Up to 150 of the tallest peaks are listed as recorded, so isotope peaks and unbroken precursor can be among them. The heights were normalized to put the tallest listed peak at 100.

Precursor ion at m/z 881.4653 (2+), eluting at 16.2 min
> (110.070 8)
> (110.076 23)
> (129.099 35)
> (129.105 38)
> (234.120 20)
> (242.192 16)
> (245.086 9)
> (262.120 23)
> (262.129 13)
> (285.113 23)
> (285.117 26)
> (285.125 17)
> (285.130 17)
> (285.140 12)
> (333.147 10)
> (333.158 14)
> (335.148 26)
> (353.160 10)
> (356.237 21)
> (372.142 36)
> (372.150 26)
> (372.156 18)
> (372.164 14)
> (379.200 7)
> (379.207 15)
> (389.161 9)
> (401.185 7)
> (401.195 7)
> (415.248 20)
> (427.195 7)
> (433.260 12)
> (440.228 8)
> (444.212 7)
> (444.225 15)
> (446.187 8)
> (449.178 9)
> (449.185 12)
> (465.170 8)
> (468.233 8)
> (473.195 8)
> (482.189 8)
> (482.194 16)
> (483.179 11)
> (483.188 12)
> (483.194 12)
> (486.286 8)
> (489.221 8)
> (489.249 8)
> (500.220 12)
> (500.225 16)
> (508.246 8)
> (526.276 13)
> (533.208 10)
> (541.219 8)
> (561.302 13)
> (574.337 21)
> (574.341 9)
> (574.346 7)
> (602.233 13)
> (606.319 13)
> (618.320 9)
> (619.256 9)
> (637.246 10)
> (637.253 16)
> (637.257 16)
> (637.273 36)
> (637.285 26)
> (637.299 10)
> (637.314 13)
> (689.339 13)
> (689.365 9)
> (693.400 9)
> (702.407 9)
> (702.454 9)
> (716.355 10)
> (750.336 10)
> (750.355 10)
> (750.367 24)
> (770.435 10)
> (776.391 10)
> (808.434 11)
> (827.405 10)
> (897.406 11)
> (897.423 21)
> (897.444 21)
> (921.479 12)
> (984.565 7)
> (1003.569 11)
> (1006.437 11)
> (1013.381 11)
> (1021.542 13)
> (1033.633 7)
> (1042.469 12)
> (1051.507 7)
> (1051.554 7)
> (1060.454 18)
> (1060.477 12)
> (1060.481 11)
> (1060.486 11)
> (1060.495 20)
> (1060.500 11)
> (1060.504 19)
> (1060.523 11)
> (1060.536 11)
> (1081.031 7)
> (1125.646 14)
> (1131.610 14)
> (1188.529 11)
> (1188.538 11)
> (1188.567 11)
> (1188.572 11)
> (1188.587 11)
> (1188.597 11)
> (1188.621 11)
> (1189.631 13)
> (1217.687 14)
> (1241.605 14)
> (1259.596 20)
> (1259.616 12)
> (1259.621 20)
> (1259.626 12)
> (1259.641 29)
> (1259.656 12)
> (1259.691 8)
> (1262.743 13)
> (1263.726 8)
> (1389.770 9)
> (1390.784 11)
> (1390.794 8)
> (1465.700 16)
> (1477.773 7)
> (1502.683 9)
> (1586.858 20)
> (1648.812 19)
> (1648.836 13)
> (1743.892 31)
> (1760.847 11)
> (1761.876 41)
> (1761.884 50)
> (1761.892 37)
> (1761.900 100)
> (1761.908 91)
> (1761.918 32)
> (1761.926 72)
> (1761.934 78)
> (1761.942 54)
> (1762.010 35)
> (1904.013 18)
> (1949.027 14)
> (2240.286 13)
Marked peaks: 285.12 y2 +HE, 372.15 y3 +S, 500.22 y4 +Q, 637.27 y5 +H, 750.37 y6 +L, 897.42 y7 +F, 1060.49 y8 +Y, 1188.59 y9 +K, 1259.62 y10 +A, 1648.81 y13 +KNF, 242.19 b2 +LK, 356.24 b3 +N, 574.34 b5 +FA, 702.45 b6 +K, 433.26 b7^2+ +Y, 1125.65 b9 +FL, 1262.74 b10 +H, 1390.78 b11 +Q, 1477.77 b12 +S, 482.19 y4-H2O, 483.18 y4-NH3, 619.26 y5-H2O, 440.23 y7-H2O^2+, 1042.47 y8-H2O, 1241.61 y10-H2O, 1502.68 y12-H2O, 486.29 b4-NH3, 1761.92 parent, 110.07 H immonium, 1263.73 b10 iso1
Likeliest peptide: LKNFAKYFLHQSHE
Estimated probability: 99%
Not ruled out: none found
PTMs: none
Elemental formula: C83H120N22O21
Precursor error: +9.2 ppm
Protein match: Ferritin heavy chain (FTH1, P02794)
Protein's organism: Homo sapiens
Order not fixed by the main ion series: H13-E14

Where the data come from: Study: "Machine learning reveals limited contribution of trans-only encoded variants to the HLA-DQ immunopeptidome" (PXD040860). The sample was taken from Homo sapiens. The sample: run type: fraction series; strain: IHW09100; material: HLA-homozygous B lymphoblastoid cells; medium: RPMI with 15% fetal bovine serum and sodium pyruvate; extract: HLA-DQ-bound peptides (SPVL3 antibody affinity eluate); fraction: RP-HPLC fraction 21. The workflow contained no protease digestion step. Instrument: TripleTOF 5600.